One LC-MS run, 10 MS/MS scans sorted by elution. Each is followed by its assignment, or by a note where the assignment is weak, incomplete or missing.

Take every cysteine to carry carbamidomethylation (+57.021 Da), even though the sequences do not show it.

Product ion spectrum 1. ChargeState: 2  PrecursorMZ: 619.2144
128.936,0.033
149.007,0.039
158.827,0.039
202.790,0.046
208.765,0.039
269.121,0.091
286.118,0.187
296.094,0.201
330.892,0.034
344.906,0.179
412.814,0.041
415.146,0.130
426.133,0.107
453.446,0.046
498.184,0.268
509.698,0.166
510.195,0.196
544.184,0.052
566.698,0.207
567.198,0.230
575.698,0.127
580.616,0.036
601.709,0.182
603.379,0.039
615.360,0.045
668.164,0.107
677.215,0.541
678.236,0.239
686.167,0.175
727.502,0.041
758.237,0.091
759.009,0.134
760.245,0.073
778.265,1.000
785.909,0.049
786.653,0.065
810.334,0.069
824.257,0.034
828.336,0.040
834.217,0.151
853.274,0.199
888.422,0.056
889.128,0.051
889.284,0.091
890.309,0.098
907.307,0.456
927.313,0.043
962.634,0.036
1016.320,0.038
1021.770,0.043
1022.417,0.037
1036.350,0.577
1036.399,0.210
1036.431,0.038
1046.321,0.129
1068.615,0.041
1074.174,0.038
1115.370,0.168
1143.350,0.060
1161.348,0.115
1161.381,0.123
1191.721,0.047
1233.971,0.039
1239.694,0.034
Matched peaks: y6 at 778.265 | y8 at 1036.350 | y5 at 677.215 | y7 at 907.307 | y9-H2O²⁺ 13C at 567.198 | y9-H2O²⁺ at 566.698 | y9²⁺ at 575.698 | b5-NH3 at 544.184
Hits:
1. SNEETDDY[Phospho]GK: near certain
Protein: Cyclin-dependent kinase 12 (CDK12, Q9NYV4)
Location: 154-163
Protein's organism: Homo sapiens
Neutral mass: 1236.414 Da

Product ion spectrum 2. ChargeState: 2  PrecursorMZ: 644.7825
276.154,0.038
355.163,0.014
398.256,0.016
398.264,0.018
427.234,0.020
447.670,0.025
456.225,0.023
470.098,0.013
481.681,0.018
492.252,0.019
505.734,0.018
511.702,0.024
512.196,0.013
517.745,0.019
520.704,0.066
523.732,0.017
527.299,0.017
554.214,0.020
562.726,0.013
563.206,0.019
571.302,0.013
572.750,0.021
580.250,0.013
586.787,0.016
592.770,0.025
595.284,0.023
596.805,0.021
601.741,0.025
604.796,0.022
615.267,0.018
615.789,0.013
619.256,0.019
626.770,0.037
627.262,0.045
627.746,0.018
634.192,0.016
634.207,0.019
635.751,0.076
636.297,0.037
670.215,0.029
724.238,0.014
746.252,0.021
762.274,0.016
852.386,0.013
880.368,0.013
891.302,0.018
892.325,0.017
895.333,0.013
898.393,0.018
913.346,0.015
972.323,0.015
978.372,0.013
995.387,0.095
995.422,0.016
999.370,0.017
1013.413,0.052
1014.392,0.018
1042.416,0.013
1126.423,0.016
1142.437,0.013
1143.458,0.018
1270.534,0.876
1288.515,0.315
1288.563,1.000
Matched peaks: parent at 1288.563 | b7-H2O at 995.387 | b7 at 1013.413 | y2 at 276.154 | b8-NH3²⁺ at 563.206 | y4 at 634.207 | b6 at 898.393 | y8-NH3 at 1143.458 | y6 at 891.302 | b4 at 527.299 | b3 at 398.256 | y5 at 762.274 | b6-H2O at 880.368 | b8 at 1142.437 | b8-H2O²⁺ at 562.726
Hits:
1. QLREQY[Phospho]DEK: very likely
Protein: Poly(A)-specific ribonuclease PARN (PARN, O95453)
Location: 141-149
Protein's organism: Homo sapiens
Neutral mass: 1287.550 Da

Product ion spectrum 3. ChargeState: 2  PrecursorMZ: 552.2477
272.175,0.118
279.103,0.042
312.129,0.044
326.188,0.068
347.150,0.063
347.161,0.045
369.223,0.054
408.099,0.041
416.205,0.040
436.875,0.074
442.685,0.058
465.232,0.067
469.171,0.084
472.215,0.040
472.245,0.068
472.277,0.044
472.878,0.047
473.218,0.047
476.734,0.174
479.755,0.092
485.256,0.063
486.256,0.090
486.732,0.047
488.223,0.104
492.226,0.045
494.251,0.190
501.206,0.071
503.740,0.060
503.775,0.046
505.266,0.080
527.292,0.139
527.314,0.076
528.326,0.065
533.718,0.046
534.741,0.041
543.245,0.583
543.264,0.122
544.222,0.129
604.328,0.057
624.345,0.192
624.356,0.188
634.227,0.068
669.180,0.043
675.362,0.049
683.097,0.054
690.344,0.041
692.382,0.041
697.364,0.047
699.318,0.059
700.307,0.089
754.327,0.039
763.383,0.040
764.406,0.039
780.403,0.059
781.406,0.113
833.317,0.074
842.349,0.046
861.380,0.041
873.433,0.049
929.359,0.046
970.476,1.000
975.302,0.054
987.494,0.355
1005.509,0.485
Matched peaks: parent-H2O²⁺ at 543.245 | y6 at 624.345 | y5 at 527.292 | y2 at 272.175 | y9²⁺ at 488.223 | b6 at 634.227 | y8-H3PO4 at 780.403 | b9 at 929.359
Hits:
1. QPSS[Phospho]PGPTPR: very likely
2. QPS[Phospho]SPGPTPR: long shot
The fragments leave the site open.
Protein: Alpha-1-syntrophin (SNTA1, Q13424)
Location: 198-207
Protein's organism: Homo sapiens
Neutral mass: 1102.481 Da

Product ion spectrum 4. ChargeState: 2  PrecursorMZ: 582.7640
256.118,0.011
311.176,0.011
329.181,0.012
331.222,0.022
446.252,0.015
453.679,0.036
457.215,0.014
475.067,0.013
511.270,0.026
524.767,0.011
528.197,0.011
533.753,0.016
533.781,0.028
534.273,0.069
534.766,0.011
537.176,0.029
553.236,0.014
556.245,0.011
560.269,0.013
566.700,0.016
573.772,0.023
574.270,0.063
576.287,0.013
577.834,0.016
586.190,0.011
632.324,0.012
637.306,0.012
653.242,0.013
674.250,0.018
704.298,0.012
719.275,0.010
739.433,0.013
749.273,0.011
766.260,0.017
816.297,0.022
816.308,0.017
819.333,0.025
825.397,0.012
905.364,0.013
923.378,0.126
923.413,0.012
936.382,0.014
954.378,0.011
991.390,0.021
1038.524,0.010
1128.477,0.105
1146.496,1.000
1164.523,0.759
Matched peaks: parent at 1164.523 | y6 at 923.378 | y6-NH3²⁺ at 453.679 | parent-H3PO4²⁺ at 533.781 | y5-NH3 at 819.333 | y2 at 331.222 | b6-H2O at 816.297 | y3 at 446.252 | y4-NH3 at 576.287 | y6-H2O at 905.364 | b3 at 329.181 | b3-H2O at 311.176 | b5 at 719.275
Hits:
1. QLSY[Phospho]FDRR: very likely
Protein: Tight junction protein 1 (TJP1, Q07157)
Location: 1358-1365
Protein's organism: Homo sapiens
Neutral mass: 1163.513 Da

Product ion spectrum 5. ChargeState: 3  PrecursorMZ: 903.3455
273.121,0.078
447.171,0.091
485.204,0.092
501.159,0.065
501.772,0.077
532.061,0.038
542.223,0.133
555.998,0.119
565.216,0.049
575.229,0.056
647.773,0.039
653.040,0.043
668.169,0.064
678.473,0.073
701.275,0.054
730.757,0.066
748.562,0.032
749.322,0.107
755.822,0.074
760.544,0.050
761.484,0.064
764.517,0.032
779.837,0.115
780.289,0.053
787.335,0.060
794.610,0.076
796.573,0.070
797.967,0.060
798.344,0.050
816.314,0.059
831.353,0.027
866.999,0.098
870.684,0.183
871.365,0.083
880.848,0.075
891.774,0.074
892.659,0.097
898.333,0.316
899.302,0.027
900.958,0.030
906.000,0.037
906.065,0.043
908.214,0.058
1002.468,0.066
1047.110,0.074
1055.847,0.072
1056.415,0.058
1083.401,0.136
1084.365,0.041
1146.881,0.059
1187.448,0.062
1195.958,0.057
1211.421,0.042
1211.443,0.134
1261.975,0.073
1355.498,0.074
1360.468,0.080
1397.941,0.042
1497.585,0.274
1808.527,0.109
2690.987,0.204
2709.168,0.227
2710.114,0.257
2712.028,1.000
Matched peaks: y13 at 1497.585 | parent-H3PO4³⁺ at 870.684 | b7 at 1083.401 | b8 at 1211.443 | y9²⁺ at 542.223 | b3 at 447.171 | y19-NH3²⁺ at 1187.448 | b17²⁺ at 1146.881 | y19²⁺ at 1195.958 | b4 at 575.229 | y7 at 831.353
Hits:
1. WMEQY[Phospho]QHQPMADDHGY[Phospho]DAVAR: very likely
Protein: Zinc fingers and homeoboxes protein 2 (ZHX2, Q9Y6X8)
Location: 690-710
Protein's organism: Homo sapiens
Neutral mass: 2707.015 Da

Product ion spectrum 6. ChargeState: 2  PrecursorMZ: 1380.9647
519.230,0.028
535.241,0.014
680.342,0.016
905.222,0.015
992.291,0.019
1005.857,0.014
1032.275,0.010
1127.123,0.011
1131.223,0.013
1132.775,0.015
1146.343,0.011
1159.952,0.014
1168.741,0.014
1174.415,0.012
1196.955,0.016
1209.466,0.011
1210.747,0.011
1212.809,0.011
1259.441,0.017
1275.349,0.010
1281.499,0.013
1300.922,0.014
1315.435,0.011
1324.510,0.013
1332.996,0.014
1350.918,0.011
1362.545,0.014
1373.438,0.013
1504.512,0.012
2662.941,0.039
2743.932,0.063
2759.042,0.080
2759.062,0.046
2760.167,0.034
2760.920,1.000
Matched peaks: parent at 2760.920 | y4 at 519.230 | b10 at 1259.441 | y12 at 1373.438 | b9 at 1146.343
Hits:
1. DHFY[Phospho]SDDDAIEADS[Phospho]EGDAEPCDK: toss-up
2. DHFYS[Phospho]DDDAIEADS[Phospho]EGDAEPCDK: long shot
The fragments leave the site open.
Neutral mass: 2759.915 Da

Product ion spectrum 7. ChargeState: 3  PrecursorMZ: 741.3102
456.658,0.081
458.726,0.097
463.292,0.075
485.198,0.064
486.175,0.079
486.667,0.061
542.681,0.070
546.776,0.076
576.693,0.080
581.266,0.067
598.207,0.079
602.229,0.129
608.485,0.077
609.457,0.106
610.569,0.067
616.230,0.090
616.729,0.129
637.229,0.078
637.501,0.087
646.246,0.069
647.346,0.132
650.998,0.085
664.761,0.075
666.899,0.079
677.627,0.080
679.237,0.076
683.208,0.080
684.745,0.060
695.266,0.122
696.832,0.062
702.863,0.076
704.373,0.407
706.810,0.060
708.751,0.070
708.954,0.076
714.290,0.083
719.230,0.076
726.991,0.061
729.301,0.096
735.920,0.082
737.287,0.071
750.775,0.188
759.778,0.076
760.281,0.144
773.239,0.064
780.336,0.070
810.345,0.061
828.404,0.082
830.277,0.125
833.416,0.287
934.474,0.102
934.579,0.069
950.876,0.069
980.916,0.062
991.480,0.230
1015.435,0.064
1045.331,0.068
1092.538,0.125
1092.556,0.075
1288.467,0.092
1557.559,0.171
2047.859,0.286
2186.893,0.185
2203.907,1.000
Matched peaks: y6 at 704.373 | y7 at 833.416 | y17 at 2047.859 | y9 at 991.480 | b13-H2O²⁺ at 750.775 | b14-H2O at 1557.559 | y5 at 647.346 | b10²⁺ 13C at 616.729 | b7 at 830.277 | y10 at 1092.538 | b12²⁺ at 695.266 | y8 at 934.474 | y8-H2O²⁺ at 458.726 | b11 at 1288.467 | b10²⁺ at 616.230 | y10²⁺ at 546.776 | b13²⁺ at 759.778 | b17-H2O²⁺ at 950.876 | y17-H2O²⁺ at 1015.435 | y16²⁺ at 980.916 | y12²⁺ at 696.832
Hits:
1. SSSSY[Phospho]HTWNTGTEGPFVER: very likely
Protein: Gem-associated protein 5 (GEMIN5, Q8TEQ6)
Location: 1141-1159
Protein's organism: Homo sapiens
Neutral mass: 2220.909 Da

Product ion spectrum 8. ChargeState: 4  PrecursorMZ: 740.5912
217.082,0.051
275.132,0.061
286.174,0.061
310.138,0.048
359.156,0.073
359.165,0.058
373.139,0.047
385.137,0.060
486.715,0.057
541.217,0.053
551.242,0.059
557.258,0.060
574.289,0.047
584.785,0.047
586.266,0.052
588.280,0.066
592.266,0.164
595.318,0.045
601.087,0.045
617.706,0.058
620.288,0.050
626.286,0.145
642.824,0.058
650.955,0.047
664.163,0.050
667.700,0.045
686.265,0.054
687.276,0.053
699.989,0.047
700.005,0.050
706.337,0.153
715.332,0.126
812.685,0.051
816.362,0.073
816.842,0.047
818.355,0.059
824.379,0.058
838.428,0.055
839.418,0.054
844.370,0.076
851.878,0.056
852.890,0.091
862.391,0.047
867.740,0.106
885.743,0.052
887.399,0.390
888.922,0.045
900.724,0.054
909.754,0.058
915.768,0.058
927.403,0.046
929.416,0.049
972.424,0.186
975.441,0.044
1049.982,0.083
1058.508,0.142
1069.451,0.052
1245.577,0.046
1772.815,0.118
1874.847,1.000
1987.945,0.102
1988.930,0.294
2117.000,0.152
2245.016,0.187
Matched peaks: y16 at 1874.847 | y15²⁺ at 887.399 | y19 at 2245.016 | b9 at 972.424 | y18²⁺ at 1058.508 | b7 at 715.332 | y22³⁺ at 867.740 | y17 at 1987.945 | y18-NH3²⁺ at 1049.982 | b8 at 844.370 | b4 at 359.156 | y13²⁺ at 816.362 | internal ITA at 286.174 | y11-NH3²⁺ at 642.824 | y14²⁺ at 851.878 | b19²⁺ at 1069.451 | b2 at 217.082 | y16-NH3²⁺ at 929.416
Hits:
1. SEAALDQEQITAAY[Phospho]SVEHNQLEAHPK: very likely
Protein: Protein PRRC2C (PRRC2C, Q9Y520)
Location: 834-859
Protein's organism: Homo sapiens
Neutral mass: 2958.336 Da

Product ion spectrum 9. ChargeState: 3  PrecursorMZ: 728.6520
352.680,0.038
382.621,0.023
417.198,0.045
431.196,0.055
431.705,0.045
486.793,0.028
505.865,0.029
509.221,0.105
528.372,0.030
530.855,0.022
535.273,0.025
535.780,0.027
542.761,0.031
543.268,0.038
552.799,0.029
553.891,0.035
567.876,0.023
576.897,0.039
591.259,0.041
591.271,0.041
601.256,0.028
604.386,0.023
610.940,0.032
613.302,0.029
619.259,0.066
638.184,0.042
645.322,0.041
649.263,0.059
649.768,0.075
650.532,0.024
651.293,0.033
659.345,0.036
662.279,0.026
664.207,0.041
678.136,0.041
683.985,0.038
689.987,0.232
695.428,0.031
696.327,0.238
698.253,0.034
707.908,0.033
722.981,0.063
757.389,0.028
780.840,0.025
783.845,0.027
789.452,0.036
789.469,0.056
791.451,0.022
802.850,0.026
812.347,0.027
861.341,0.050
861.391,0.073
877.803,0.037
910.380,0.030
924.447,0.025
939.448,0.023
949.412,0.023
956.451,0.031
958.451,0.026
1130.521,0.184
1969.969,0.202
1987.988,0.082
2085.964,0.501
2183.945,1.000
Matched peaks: parent at 2183.945 | b10-H3PO4 at 1130.521 | b9-H3PO4²⁺ at 509.221 | b11-H3PO4²⁺ 13C at 649.768 | b7 at 861.391 | b5 at 619.259 | parent-NH3³⁺ at 722.981 | b11-H3PO4²⁺ at 649.263 | b7²⁺ at 431.196 | y7 at 789.452 | b11²⁺ at 698.253 | y15³⁺ at 610.940 | y8 at 956.451 | b15²⁺ at 910.380 | y11-H3PO4²⁺ at 613.302 | b5-H2O at 601.256 | y11²⁺ at 662.279 | y9²⁺ at 535.273 | y16-H3PO4²⁺ at 924.447
Hits:
1. THDHQLESS[Phospho]LS[Phospho]PVEVFAK: toss-up
2. THDHQLES[Phospho]SLS[Phospho]PVEVFAK: long shot
The fragments leave the site open.
Protein: Kinetochore-associated protein DSN1 homolog (DSN1, Q9H410)
Location: 20-37
Protein's organism: Homo sapiens
Neutral mass: 2182.934 Da

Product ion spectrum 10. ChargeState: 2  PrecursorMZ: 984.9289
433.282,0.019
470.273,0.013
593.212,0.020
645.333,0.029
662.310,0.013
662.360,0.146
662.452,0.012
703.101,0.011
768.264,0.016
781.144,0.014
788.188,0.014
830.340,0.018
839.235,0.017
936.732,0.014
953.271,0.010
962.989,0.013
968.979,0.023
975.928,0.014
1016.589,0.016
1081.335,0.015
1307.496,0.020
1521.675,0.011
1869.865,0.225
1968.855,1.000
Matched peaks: parent at 1968.855 | y5 at 662.360 | y5-NH3 at 645.333 | b11 at 1307.496 | y8 at 1016.589 | b9 at 1081.335 | parent-H2O²⁺ at 975.928 | b8 at 953.271
Hits:
1. S[Phospho]GMSHEEDQLIPNLYR: long shot
2. SGMS[Phospho]HEEDQLIPNLYR: long shot
The fragments leave the site open.
Neutral mass: 1967.843 Da

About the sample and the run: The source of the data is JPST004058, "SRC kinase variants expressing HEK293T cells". Organism(s): Homo sapiens. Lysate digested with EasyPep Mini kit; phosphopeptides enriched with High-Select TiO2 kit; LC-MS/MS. Conditions of this sample: strain: HEK293T; material: cell lysate; extract: TiO2 phosphopeptide enrichment. Cleavage enzyme: trypsin.